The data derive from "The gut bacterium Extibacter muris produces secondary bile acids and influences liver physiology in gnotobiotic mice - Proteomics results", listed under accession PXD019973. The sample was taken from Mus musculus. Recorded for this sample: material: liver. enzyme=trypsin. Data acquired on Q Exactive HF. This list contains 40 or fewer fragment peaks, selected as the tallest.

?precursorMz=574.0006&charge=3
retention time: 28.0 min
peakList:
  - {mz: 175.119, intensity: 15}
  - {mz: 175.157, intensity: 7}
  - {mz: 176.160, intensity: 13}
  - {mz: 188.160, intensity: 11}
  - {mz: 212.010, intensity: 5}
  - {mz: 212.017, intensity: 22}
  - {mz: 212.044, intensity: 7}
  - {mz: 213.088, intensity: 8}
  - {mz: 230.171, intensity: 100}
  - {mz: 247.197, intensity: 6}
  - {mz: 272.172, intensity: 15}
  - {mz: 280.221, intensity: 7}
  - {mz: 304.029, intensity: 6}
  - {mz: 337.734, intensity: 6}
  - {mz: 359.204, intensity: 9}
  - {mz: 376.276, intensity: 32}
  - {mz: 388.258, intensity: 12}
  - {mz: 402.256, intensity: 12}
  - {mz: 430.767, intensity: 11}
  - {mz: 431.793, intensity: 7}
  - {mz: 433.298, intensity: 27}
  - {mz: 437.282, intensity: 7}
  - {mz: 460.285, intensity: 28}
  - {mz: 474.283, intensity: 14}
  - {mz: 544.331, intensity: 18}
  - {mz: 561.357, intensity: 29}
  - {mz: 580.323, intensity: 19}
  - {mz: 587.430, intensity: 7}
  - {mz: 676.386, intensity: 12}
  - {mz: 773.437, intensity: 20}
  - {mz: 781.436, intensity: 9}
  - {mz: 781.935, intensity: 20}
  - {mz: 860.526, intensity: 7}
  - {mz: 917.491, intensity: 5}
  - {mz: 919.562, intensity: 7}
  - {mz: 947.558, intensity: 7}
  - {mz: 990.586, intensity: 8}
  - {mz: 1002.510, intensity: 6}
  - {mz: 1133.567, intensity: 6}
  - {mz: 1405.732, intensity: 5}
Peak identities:
376.276 y1 +K(+229.16)
433.298 y2 +G
561.357 y3 +Q
587.430 b1 +(+229.16)-K(+229.16)
337.734 b2^2 +S
402.256 b3^2 +E
860.526 b4 +G
430.767 b4^2
947.558 b5 +S
474.283 b5^2
544.331 y3-NH3
919.562 a5
230.171 intact tag
Match: (+229.16)-K(+229.16)SEGSPNQGK(+229.16) selected as M+1, 0.90
Calculated monoisotopic mass: 1717.9931 Da; Backbone bonds with an ion: 8 of 9